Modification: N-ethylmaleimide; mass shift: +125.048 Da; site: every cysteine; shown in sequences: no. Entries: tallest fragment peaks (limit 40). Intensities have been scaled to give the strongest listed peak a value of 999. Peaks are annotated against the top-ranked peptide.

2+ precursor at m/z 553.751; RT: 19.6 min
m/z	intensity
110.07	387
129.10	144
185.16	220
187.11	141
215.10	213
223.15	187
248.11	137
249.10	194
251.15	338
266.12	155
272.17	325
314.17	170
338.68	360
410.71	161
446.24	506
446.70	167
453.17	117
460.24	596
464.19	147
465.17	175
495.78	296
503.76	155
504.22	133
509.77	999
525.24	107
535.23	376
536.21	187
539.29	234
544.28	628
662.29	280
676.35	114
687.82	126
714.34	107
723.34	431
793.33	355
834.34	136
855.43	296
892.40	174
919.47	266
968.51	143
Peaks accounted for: imm H at 110.07 | y7 at 793.33 | y6 at 662.29 | b2 at 215.10 | y8 at 892.40 | b3 at 314.17 | y8(2+) at 446.70 | y1-18 at 129.10 | a2 at 187.11 | y9(2+) at 504.22
Sequences that fit:
1. VDVMSM(ox)SGHK (confidence 90%)
Molecular formula: C44H75N13O16S2; Calculated monoisotopic mass: 1105.4896 Da; Bond coverage: 4 of 9

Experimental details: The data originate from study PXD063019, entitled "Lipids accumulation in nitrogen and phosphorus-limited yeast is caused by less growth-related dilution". Species in the dataset: Yarrowia lipolytica and Rhodotorula toruloides. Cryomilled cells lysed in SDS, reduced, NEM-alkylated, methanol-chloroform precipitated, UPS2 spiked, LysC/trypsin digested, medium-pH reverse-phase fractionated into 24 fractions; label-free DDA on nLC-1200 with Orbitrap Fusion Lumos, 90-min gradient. Protease for the digest: trypsin. Ion dissociation was performed by HCD.